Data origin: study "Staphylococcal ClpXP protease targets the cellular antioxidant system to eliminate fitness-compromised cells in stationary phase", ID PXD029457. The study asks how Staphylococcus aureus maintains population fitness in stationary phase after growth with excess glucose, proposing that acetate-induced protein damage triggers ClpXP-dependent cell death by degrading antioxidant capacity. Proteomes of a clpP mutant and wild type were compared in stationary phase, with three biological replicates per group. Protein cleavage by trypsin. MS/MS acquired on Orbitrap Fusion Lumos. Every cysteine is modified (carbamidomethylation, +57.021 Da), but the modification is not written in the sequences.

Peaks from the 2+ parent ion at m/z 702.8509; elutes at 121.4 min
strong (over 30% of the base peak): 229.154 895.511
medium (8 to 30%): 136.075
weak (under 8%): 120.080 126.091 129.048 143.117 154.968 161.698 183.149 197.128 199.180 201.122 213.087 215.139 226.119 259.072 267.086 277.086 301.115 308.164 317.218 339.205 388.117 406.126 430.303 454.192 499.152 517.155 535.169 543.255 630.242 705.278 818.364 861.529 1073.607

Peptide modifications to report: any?
Yes, the following: oxidation on M2.

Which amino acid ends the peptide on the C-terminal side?
Residue: leucine or isoleucine (L/I).

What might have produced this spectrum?
EM[+15.9949]EEIGLSTGLPL
How sure: 0.99

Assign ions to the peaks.
int(LS) 201.122
b2-CH4SO 213.087
y2 229.154
b2-H2O 259.072
b2 277.086
b3-H2O 388.117
b3 406.126
b4-H2O 517.155
b4 535.169
b5-H2O 630.242
b6 705.278
b7 818.364

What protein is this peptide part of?
Fructose-bisphosphate aldolase (fba, P67477), residues 194 to 206.

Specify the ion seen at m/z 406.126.
That's b3 at m/z 406.126, in other words the first 3 residues (EME), charge 1+.